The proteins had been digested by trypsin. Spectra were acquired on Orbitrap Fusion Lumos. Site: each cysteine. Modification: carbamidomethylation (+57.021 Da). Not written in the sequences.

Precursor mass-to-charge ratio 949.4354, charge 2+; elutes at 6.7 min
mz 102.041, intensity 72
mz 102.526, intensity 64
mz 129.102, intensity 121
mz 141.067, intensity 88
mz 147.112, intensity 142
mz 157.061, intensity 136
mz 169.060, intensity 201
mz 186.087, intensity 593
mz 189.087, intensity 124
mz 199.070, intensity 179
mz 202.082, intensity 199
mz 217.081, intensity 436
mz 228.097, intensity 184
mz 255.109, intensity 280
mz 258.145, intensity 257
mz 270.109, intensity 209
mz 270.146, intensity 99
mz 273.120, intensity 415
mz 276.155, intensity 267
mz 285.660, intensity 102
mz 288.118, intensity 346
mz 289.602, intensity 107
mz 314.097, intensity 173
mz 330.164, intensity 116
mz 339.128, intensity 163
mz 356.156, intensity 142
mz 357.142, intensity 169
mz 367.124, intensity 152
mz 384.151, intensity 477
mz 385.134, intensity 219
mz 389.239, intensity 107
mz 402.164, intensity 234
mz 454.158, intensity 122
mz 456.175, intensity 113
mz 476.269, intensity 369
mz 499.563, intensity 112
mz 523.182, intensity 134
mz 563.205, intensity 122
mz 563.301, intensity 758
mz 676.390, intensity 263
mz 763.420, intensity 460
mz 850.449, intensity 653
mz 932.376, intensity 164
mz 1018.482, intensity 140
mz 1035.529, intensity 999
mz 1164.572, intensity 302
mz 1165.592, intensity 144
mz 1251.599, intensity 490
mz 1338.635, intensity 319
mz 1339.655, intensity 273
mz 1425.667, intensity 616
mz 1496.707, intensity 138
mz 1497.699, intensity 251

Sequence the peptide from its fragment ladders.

The precursor, m/z 949.4354 with charge state 2+, has neutral mass 1896.856 Da.

The y series goes from the C-terminus, and its starting value is water plus a proton (19.018):
y1 147.112: +128.094 = K
y2 276.155: +129.043 = E
y3 389.239: +113.084 = L/I
y4 476.269: +87.030 = S
y5 563.301: +87.032 = S
y6 676.390: +113.089 = L/I
y7 763.420: +87.030 = S
y8 850.449: +87.029 = S
y10 1035.529: +185.080 = a mass that would fit A + N, or G + Q
y11 1164.572: +129.043 = E
y12 1251.599: +87.027 = S
y13 1338.635: +87.036 = S
y14 1425.667: +87.032 = S
y15 1496.707: +71.040 = A
Delta (MH+ - last y): 401.16 = residues not identified by this step

Beginning at a proton (1.007), read the b ions from the N-terminus:
b2 186.087: +185.080 = a mass that would fit A + N, or G + Q
b3 273.120: +87.033 = S
b4 402.164: +129.044 = E

Combined: [gap 185.080]SEASSSE[gap 185.080]SSLSSLEK. These steps give only the mass of each gap. Each L may be isoleucine.

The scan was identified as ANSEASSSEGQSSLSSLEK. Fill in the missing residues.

185.080 = AN (calculated 185.080)
185.080 = GQ (calculated 185.080)
Its calculated mass is 1896.855 Da, and the precursor gives 1896.856.

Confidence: confident
Peak annotations:
  147.112 y1
  276.155 y2
  389.239 y3
  476.269 y4
  563.301 y5
  676.390 y6
  763.420 y7
  850.449 y8
  1035.529 y10
  1164.572 y11
  1251.599 y12
  1338.635 y13
  1425.667 y14
  1496.707 y15
  186.087 b2
  273.120 b3
  402.164 b4
  129.102 y1-H2O
  258.145 y2-H2O
  169.060 b2-NH3
  255.109 b3-H2O
  384.151 b4-H2O
  385.134 b4-NH3
  456.175 b5-NH3
  189.087 int(SE-CO)
  199.070 int(SE-H2O)
  202.082 int(NS)
  217.081 int(SE)
  270.109 int(SEA-H2O)
  288.118 int(SEA)
  330.164 int(SLE)